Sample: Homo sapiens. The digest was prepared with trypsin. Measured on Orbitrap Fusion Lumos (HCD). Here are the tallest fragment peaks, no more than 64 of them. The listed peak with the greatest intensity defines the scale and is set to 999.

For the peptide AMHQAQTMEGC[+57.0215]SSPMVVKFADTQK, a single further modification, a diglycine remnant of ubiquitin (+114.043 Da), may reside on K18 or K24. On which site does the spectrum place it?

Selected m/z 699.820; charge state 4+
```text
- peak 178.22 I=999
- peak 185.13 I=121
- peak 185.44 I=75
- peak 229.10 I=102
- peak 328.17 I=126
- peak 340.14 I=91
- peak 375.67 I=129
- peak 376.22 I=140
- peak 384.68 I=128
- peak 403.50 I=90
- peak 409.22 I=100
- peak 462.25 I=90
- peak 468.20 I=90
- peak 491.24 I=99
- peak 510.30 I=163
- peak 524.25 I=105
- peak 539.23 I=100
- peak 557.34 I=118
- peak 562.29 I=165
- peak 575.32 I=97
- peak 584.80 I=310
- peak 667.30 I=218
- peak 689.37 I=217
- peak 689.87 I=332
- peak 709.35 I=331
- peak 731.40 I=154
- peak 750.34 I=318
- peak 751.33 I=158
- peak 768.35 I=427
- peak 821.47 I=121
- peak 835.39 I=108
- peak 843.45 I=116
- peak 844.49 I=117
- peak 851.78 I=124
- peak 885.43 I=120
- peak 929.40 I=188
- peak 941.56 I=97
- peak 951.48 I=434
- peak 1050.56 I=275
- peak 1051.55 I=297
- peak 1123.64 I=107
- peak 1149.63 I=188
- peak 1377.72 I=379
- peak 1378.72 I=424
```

K18 is the modified position, so the peptide reads AMHQAQTMEGC[+57.0215]SSPMVVK[+114.0429]FADTQK. y3+ at 376.22, y5+ at 562.29 and y6+ at 709.35 can be matched with the modification on K18, but not with it on K24.

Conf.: confident, 99%
Peak annotations:
int(PM) 229.10
int(PMV) 328.17
b3+ 340.14
b7-H2O++ 375.67
y3+ 376.22
b7++ 384.68
b4+ 468.20
y4+ 491.24
b5+ 539.23
y5+ 562.29
y9++ 575.32
b6+ 667.30
y11++ 689.37
y11++ iso1 689.87
y6+ 709.35
b7-H2O+ 750.34
b7-NH3+ 751.33
b7+ 768.35
y7+ 951.48
y8+ 1050.56
y8+ iso1 1051.55
y9+ 1149.63
y11+ 1377.72
y11+ iso1 1378.72